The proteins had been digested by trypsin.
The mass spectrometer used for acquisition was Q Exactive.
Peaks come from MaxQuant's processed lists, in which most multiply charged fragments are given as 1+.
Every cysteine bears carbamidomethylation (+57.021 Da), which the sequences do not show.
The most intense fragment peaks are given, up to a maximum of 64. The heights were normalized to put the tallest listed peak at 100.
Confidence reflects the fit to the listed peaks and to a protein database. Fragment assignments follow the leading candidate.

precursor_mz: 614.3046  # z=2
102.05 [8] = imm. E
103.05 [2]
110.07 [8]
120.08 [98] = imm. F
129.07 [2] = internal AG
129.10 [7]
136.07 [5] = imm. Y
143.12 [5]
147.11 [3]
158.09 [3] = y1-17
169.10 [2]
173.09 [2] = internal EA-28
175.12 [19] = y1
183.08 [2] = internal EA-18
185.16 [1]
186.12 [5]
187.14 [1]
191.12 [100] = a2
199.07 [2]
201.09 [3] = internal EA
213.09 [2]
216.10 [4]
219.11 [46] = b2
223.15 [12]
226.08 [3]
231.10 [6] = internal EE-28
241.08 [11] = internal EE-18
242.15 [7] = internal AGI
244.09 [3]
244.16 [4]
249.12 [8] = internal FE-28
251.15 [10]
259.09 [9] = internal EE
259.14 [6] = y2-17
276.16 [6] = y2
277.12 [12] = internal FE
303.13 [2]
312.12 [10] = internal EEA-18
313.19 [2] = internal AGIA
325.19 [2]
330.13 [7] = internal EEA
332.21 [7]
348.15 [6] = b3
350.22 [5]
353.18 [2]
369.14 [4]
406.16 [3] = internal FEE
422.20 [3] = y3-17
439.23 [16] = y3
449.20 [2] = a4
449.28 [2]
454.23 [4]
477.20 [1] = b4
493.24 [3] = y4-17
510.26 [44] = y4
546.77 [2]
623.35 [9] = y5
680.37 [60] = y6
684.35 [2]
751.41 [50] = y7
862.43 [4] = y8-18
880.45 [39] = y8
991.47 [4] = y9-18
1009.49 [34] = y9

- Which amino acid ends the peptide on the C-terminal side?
  That is arginine (R).

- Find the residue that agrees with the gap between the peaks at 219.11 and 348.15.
  With a residue mass of 129.04, glutamate (E) matches the gap of 129.04.

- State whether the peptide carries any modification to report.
  No, none.

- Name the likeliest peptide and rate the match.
  AFEEAGIAYTR, probability 0.99

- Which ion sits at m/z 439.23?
  Peak m/z 439.23 -> y3: the last 3 residues (YTR), charge 1+.